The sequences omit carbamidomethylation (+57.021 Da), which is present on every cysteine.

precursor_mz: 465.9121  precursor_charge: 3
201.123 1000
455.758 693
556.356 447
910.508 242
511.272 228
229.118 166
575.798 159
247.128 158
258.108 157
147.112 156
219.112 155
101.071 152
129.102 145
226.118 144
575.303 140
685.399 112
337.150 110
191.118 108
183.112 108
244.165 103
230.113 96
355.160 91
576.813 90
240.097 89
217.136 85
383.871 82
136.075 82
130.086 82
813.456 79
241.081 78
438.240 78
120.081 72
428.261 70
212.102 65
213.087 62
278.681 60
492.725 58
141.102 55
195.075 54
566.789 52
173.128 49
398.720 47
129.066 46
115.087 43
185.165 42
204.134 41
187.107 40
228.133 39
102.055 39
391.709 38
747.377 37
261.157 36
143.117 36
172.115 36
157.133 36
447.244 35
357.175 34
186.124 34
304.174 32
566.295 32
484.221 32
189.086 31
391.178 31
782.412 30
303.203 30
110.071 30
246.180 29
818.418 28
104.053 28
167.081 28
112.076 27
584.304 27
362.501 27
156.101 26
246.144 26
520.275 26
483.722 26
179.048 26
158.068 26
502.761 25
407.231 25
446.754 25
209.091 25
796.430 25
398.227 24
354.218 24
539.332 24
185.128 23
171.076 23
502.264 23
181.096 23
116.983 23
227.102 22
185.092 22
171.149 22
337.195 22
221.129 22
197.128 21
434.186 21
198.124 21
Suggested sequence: DLQEPQEPRVGK
Match confidence: near certain
Mods: none; Formula: C59H98N18O21; Monoisotopic mass: 1394.7154 Da; Intensity explained: 64%; Bonds covered: 9 of 11; Organism: Homo sapiens; Stretches of unproven order: D1-L2, P8-R9
Fragment annotation: 101.07 Imm-Q, 102.06 Imm-E, 129.10 y1-H2O, 130.09 y1-NH3, 147.11 y1, 186.12 y2-H2O, 187.11 y2-NH3, 198.12 internal-PQ-CO, 201.12 a2, 204.13 y2, 209.09 internal-EP-H2O, 226.12 internal-PQ, 227.10 internal-EP, 229.12 b2, 230.11 internal-QE-CO, 240.10 internal-QE-H2O, 258.11 internal-QE, 278.68 y5^2, 303.20 y3, 337.15 internal-QEP-H2O, 355.16 internal-QEP, 357.18 b3, 398.23 y7-H2O^2, 398.72 y7-NH3^2, 407.23 y7^2, 446.75 y8-H2O^2, 447.24 y8-NH3^2, 455.76 y8^2, 511.27 y9-H2O^2, 520.28 y9^2, 539.33 y5-NH3, 556.36 y5, 575.30 y10-H2O^2, 575.80 y10-NH3^2, 584.30 y10^2, 685.40 y6, 796.43 y7-NH3, 813.46 y7, 910.51 y8

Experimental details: The sample is from Homo sapiens. Sample conditions: material: colorectal tissue, microdissected cells (FFPE); clinical group: normal mucosa. The sample was digested using trypsin. The peptide ions were fragmented by HCD.